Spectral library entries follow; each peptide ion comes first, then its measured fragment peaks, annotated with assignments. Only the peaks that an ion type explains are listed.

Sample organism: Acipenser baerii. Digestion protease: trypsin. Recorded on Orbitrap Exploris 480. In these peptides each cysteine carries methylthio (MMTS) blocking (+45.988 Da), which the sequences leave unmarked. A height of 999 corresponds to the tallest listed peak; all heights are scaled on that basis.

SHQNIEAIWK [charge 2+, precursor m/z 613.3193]
110.0705;145 = imm(H)
130.0843;209 = y1-NH3
147.1125;261 = y1
159.0913;539 = imm(W)
197.1030;198 = a2
225.0980;999 = b2
316.1656;103 = y2-NH3
333.1919;504 = y2
353.1565;198 = b3
428.2133;123 = int NIEA
446.2756;84 = y3
467.2000;147 = b4
517.3135;120 = y4
552.2869;85 = a5
580.2844;157 = b5
646.3556;103 = y5
709.3264;190 = b6
759.4402;67 = y6
763.3403;115 = b7-NH3
780.3636;446 = b7
873.4818;206 = y7
876.4224;78 = b8-NH3
893.4468;232 = b8
984.5176;180 = y8-NH3
1001.5415;307 = y8
1138.5989;186 = y9
Posterior probability: 99%